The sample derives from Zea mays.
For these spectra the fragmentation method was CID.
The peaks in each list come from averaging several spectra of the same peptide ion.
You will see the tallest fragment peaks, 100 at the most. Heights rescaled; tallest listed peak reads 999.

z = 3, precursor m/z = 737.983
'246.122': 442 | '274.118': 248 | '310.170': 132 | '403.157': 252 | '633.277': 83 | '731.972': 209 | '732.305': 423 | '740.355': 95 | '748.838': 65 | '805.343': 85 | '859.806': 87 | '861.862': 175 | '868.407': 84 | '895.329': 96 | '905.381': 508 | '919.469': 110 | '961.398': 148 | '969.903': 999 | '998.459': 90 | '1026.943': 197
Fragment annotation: y2 +YK at 310.170 | y6 at 740.355 | y8 +GA at 868.407 | y11++ +HME at 633.277 | y15++ at 861.862 | y16++ +S at 905.381 | y17++ +E at 969.903 | b2 +C(cam)L at 274.118 | b3 +E at 403.157 | b15++ at 859.806 | b16++ +A at 895.329 | y17-NH3++ at 961.398 | a2 at 246.122 | precursor-H2O+++ at 731.972 | precursor-NH3+++ at 732.305
Peptide matches:
1. C(cam)LESNDLDHMEGAMDAIYK, very strong
Bond coverage: 9 of 18
Residues the ladder does not order: C1-L2, N5-D8, H9-E11, G12-A13, M14-D15, Y18-K19